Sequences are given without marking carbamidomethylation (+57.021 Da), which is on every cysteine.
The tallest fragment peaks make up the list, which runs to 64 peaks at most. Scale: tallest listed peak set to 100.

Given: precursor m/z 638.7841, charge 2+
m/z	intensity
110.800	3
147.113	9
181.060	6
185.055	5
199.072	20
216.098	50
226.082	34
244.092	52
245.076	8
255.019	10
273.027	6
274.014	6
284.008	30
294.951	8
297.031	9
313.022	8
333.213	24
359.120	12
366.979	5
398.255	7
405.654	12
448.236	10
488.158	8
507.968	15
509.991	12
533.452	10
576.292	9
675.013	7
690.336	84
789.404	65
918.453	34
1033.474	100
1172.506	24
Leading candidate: NEDEVNQDSVK
Assignment confidence: 99%
Runners-up: -
Error: -3.3 ppm | Backbone bonds with an ion: 8 of 10 | Source protein: Uncharacterized protein KIAA1143 (KIAA1143, Q96AT1) | Position in protein: 122-132 | Organism: Homo sapiens | Order taken from the database: N1-E2, S9-V10
Fragment assignments:
ion	m/z
y1	147.113
a2	216.098
b2-H2O	226.082
b2	244.092
internal-ED	245.076
y3	333.213
b3	359.120
y4	448.236
b4	488.158
y5	576.292
y6	690.336
y7	789.404
y8	918.453
y9	1033.474

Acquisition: The sample was taken from Homo sapiens. Precursor fragmentation: HCD.